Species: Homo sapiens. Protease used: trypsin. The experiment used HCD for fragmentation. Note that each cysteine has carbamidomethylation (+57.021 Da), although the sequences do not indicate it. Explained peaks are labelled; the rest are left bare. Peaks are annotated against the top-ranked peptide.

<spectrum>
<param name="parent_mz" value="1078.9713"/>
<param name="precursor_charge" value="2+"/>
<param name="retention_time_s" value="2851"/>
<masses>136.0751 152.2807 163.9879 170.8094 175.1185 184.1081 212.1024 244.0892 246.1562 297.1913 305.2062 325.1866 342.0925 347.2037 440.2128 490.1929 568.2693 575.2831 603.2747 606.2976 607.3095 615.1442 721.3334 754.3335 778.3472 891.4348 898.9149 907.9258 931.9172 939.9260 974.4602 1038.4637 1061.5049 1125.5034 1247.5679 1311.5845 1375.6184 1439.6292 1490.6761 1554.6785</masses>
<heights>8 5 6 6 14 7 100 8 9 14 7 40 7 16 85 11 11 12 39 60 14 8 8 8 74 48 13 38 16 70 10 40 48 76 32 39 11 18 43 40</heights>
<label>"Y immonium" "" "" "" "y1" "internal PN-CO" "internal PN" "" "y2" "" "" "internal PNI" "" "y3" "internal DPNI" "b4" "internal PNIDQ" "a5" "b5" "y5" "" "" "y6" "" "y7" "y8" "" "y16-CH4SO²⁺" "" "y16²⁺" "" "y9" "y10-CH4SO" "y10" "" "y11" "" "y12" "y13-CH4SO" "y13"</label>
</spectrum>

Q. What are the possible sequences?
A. {"YDPNIDQWSM[Oxidation]LGDMQTAR": 0.99}

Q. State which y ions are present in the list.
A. y1, y2, y3, y5, y6, y7, y8, y9, y10, y11, y12, y13 and y16.

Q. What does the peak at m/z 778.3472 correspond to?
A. The signal at m/z 778.3472 is annotated y7: the last 7 residues (GDMQTAR), charge 1+.